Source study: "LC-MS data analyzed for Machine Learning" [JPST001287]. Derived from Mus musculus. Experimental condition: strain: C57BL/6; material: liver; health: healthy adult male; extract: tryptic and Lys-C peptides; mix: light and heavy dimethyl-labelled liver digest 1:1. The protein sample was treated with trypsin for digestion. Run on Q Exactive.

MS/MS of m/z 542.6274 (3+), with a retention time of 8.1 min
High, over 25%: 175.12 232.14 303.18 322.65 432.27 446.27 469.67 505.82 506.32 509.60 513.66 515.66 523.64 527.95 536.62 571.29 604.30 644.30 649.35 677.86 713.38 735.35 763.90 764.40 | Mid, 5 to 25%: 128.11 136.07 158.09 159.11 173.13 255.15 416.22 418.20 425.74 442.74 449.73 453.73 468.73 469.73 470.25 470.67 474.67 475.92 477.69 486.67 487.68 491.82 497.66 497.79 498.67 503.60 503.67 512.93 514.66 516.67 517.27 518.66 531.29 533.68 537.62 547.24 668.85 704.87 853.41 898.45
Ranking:
#1 VTQK[Dimethyl]SYK[Dimethyl]MSTSGPR, probability 90%
Formula: C70H120N20O22S
Precursor mass error: -0.2 ppm
Intensity explained: 39%
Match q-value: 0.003
Taxon: Mus musculus
Measured neutral mass: 1624.860 Da
Peak identities: 509.60: y13+++, 536.62: prec-H2O+++, 713.38: y12++, 604.30: y6, 735.35: y7, 446.27: b7++, 764.40: y13++ isotope, 763.90: y13++, 649.35: b11++, 175.12: y1, 677.86: b12++, 571.29: y10++, 704.87: y12-NH3++, 475.92: y12+++, 517.27: y5, 255.15: y2-NH3, 173.13: a2, 668.85: b12-H2O++, 158.09: y1-NH3, 416.22: y4, 136.07: imm Y